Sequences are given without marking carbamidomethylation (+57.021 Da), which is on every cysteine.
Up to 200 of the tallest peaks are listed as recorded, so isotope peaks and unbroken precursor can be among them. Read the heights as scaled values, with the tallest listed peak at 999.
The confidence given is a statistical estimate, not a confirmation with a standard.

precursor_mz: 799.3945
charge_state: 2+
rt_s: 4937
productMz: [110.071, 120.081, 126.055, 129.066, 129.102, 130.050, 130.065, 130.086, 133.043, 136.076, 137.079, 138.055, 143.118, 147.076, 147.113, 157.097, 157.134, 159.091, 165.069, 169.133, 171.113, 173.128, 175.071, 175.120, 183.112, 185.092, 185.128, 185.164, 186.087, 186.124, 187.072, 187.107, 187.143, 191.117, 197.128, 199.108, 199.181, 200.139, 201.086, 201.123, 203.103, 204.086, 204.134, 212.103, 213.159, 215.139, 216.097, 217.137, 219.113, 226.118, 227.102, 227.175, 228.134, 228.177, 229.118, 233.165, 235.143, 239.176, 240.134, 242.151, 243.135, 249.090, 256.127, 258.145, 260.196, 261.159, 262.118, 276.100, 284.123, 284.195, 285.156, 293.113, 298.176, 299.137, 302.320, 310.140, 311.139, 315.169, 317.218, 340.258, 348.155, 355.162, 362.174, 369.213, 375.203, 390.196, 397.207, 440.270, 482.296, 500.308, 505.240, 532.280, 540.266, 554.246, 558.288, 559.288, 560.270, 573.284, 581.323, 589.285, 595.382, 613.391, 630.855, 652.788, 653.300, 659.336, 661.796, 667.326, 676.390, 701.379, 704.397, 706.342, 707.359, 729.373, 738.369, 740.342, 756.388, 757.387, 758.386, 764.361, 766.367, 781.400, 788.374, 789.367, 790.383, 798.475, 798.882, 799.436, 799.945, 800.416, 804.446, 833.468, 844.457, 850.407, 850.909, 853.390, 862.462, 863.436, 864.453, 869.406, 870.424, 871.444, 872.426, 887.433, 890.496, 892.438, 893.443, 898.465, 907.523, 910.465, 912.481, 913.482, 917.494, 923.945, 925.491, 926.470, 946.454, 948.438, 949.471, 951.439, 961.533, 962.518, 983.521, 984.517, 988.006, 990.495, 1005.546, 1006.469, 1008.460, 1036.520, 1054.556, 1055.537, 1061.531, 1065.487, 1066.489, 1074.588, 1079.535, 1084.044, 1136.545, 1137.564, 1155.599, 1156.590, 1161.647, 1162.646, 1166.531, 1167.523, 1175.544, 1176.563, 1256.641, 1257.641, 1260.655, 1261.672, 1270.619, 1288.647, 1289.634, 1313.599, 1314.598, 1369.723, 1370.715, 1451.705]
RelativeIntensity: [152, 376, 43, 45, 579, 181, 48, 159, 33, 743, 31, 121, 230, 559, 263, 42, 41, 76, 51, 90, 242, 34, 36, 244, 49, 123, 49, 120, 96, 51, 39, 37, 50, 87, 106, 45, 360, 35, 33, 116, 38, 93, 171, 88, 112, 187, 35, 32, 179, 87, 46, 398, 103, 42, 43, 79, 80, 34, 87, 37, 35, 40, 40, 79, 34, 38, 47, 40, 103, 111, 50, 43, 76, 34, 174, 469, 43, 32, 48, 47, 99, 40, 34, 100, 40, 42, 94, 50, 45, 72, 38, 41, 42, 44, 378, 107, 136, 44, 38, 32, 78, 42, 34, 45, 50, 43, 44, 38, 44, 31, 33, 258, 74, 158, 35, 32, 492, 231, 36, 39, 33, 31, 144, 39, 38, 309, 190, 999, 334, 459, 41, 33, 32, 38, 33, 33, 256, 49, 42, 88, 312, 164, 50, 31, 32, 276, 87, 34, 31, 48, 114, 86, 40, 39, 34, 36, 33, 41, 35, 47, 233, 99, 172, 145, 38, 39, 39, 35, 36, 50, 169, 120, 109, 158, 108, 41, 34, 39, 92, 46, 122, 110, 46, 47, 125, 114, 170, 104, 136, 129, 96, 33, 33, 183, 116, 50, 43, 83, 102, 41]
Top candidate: KLTDDGVYPEGLYQ (prob. 90%)
Mods: none
Precursor error: +4.6 ppm
Explained intensity: 19%
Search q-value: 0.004
Neutral mass: 1596.774 Da
Annotated peaks:
129.07: y1-H2O
130.05: y1-NH3
136.08: Imm-Y
137.08: Imm-Y isotope
147.08: y1
284.12: int. PEG
293.11: y2-NH3
310.14: y2
397.21: int. PEGL
560.27: int. PEGLY
573.28: b5
701.38: a7
706.34: y6
729.37: b7
790.38: precursor-H2O++
869.41: y7
892.44: b8
893.44: b8 isotope
951.44: y8-NH3
1008.46: y9-NH3
1175.54: b11
1260.66: a12
1270.62: b12-H2O
1288.65: b12
1451.71: b13

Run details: Peptides were produced with trypsin as the protease.